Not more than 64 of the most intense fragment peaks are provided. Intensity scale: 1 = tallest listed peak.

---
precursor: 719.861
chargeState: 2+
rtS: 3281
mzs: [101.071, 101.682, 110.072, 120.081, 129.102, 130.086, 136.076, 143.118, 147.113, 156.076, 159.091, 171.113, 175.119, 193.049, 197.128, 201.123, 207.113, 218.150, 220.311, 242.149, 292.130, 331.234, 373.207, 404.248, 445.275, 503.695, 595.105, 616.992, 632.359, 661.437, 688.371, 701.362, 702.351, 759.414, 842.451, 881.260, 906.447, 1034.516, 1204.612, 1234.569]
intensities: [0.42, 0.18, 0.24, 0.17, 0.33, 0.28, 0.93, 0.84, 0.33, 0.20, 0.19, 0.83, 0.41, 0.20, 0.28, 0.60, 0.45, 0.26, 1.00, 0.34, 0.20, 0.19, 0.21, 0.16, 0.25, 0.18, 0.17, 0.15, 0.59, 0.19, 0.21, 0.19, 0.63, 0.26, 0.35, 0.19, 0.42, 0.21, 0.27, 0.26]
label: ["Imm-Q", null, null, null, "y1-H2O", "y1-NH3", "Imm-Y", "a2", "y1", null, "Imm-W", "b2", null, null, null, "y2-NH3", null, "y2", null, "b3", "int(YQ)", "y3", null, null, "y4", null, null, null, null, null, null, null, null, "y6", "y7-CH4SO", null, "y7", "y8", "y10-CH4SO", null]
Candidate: AVAYQM[Oxidation]WQNLAK
Estimated confidence: 99%
Other possibilities: n/a
Molecular formula: C65H99N17O18S | Theoretical neutral mass: 1437.7075 Da | Intensity explained: 54% | Cleavages seen: 9 of 11 | Protein match: Marginal zone B- and B1-cell-specific protein (MZB1, Q8WU39) | Position in protein: 55-66 | Protein's organism: Homo sapiens | Residues the ladder does not order: A1-V2, W7-Q8

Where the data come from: Sample: Homo sapiens. Experimental condition: material: lung tissue, laser capture microdissected; clinical group: idiopathic pulmonary fibrosis. The digestion used trypsin. Which instrument and fragmentation? Q Exactive HF and HCD.